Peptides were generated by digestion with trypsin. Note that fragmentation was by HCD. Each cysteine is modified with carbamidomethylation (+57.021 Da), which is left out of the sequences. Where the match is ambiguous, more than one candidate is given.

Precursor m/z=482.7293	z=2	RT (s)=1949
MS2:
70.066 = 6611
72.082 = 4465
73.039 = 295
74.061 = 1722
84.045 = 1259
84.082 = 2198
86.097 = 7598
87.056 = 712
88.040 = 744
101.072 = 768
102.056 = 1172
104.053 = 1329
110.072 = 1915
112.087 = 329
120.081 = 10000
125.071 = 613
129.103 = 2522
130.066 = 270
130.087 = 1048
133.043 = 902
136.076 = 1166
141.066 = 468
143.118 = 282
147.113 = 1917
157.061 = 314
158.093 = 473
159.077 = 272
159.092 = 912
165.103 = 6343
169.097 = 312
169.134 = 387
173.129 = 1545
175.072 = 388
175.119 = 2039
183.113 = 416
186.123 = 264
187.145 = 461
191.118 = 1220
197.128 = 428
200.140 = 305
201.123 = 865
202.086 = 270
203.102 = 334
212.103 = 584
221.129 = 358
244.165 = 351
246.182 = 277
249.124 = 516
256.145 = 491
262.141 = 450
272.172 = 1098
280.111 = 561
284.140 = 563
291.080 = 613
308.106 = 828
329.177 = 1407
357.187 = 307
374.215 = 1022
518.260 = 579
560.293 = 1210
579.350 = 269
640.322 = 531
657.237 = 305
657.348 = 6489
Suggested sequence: FCPWAQR - very high, 98%
Modified residues: only the fixed ones; Formula: C44H61N13O10S; Precursor error: +5.7 ppm; Explained intensity: 41%; Neutral mass: 963.444 Da; Order not fixed by the main ion series: F1-C2, A5-Q6
Peaks accounted for: 70.066: immonium P, 84.045: immonium Q-NH3, 101.072: immonium Q, 112.087: immonium R-NH3, 120.081: immonium F, 133.043: immonium C(cam), 158.093: y(1)-NH3, 159.092: immonium W, 175.119: y(1), 280.111: a(2), 308.106: b(2), 329.177: y(5)++, 357.187: y(3)-NH3, 374.215: y(3), 560.293: y(4), 640.322: y(5)-NH3, 657.348: y(5)